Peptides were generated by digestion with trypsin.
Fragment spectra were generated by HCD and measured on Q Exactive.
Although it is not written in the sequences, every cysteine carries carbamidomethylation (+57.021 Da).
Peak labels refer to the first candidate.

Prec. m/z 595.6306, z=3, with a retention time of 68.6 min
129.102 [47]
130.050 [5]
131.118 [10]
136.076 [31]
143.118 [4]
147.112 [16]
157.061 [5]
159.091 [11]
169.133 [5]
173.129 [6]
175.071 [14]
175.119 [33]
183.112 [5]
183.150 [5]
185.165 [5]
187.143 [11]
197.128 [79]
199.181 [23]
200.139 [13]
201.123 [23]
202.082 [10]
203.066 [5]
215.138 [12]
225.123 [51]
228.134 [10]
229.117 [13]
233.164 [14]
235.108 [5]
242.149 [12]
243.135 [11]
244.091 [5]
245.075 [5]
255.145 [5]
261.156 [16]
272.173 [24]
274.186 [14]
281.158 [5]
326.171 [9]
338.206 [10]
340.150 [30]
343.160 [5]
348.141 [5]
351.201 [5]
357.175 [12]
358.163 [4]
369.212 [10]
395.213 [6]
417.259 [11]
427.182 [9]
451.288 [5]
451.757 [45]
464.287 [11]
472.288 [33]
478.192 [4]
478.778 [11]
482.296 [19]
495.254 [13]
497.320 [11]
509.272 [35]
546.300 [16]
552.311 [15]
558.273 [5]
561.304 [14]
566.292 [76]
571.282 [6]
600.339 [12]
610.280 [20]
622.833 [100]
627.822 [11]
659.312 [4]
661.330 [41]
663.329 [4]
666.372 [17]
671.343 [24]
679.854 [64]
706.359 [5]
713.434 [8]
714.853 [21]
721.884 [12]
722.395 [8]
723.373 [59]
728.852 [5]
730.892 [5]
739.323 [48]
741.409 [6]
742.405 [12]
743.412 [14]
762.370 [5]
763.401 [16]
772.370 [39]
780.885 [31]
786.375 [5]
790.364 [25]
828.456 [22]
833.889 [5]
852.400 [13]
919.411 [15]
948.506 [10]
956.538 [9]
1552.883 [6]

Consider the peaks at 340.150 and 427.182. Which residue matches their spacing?
The distance between the peaks is 87.032, which fits the residue mass of serine (S), 87.032.

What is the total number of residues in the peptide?
The peptide is 15 residues long.

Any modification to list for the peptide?
Yes. To be listed: cyclisation to pyroglutamate on the N-terminus.

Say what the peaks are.
175.119 -> y1 | 561.304 -> y4 | 281.158 -> y4 2+ | 395.213 -> y6 2+ | 451.757 -> y7 2+ | 509.272 -> y8 2+ | 566.292 -> y9 2+ | 622.833 -> y10 2+ | 679.854 -> y11 2+ | 723.373 -> y12 2+ | 780.885 -> y13 2+ | 225.123 -> b2 | 340.150 -> b3 | 427.182 -> b4 | 659.312 -> y5-NH3 | 671.343 -> y11-NH3 2+ | 714.853 -> y12-NH3 2+ | 772.370 -> y13-NH3 2+ | 197.128 -> a2 | 175.071 -> DS-CO internal | 200.139 -> NL-CO internal | 201.123 -> LD-CO internal | 202.082 -> SN internal | 203.066 -> DS internal | 228.134 -> NL internal | 229.117 -> LD internal | 245.075 -> DE internal | 343.160 -> LND internal | 358.163 -> LDE internal

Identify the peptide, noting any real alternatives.
#1 [Gln->pyro-Glu]-QLDSNLNDLLDETRR - almost certain

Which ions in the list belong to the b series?
b2, b3 and b4.

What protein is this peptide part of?
Uncharacterized protein (PSYICH_LOCUS3281, A0A9P0CEZ3), residues 137 to 151.

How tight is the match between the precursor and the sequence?
Since the calculated m/z is 595.6306, the error works out to 0.0 ppm.